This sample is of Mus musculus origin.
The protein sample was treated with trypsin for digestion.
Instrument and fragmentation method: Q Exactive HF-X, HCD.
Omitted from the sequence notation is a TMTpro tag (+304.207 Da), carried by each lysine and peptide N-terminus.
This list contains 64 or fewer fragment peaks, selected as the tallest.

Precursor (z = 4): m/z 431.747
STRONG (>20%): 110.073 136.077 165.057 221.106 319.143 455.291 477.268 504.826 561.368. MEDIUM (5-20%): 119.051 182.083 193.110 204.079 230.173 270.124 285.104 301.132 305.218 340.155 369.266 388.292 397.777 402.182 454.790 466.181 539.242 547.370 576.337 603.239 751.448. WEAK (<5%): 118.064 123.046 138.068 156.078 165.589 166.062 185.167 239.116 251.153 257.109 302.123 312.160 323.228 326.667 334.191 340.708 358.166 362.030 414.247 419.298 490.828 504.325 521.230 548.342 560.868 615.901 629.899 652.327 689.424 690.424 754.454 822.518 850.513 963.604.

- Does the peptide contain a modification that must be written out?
  Reportable modification: yes; oxidation on M7.

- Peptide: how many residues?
  Number of residues: 9.

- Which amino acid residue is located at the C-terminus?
  Residue: tyrosine (Y).

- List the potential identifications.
  KGDVLHM[+15.9949]HY
Estimated confidence: 99%

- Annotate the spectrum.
  y1 (182.083), y2 (319.143), y3 (466.181), y4 (603.239), y4(2+) (302.123), b1(2+) (369.266), b2(2+) (397.777), b3(2+) (455.291), b4(2+) (504.826), b5(2+) (561.368), b6(2+) (629.899), y2-18 (301.132), y3-64 (402.182), y4-64 (539.242), y4-64(2+) (270.124), y5-64 (652.327), internal LH (251.153), internal HM[+15.9949]-28 (257.109), internal HM[+15.9949] (285.104), imm H (110.073), imm Y (136.077), intact tag (305.218)